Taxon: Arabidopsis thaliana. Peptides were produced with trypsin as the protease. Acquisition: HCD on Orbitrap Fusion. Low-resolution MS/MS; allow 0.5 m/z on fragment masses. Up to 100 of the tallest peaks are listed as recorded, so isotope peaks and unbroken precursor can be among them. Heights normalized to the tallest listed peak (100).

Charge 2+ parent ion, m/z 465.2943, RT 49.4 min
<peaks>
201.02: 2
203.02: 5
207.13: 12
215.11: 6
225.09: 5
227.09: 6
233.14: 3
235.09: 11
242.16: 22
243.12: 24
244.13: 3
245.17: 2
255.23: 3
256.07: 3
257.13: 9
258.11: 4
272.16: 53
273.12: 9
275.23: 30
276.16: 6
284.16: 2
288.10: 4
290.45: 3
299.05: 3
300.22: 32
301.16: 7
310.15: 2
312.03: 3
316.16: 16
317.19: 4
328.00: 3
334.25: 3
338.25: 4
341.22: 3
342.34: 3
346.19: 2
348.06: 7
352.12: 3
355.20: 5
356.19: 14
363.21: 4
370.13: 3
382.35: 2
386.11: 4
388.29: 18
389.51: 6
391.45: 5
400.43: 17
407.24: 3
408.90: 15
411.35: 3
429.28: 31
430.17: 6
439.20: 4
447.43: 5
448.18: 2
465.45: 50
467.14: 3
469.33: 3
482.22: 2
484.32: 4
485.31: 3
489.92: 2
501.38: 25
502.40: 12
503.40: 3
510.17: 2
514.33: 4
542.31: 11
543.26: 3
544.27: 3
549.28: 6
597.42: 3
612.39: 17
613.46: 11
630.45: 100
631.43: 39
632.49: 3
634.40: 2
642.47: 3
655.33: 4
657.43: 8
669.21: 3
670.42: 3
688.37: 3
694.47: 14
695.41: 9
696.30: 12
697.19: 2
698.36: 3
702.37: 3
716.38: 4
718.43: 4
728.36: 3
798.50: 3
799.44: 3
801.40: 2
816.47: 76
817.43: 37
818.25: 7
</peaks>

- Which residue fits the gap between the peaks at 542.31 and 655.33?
  Gap 113.02: leucine or isoleucine (L/I), residue mass 113.08.

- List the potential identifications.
  - LWELLKK (prob. 98%)

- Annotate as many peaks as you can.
  257.13 [y2-H2O]; 272.16 [a2]; 275.23 [y2]; 300.22 [b2]; 388.29 [y3]; 408.90 [y6++]; 429.28 [b3]; 430.17 [b3 iso1]; 484.32 [y4-NH3]; 501.38 [y4]; 542.31 [b4]; 543.26 [b4 iso1]; 612.39 [y5-H2O]; 630.45 [y5]; 631.43 [y5 iso1]; 655.33 [b5]; 798.50 [y6-H2O]; 816.47 [y6]; 817.43 [y6 iso1]

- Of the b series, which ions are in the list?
  b2, b3, b4 and b5.

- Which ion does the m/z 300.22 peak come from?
  The signal at m/z 300.22 is annotated b2: the first 2 residues (LW), charge 1+.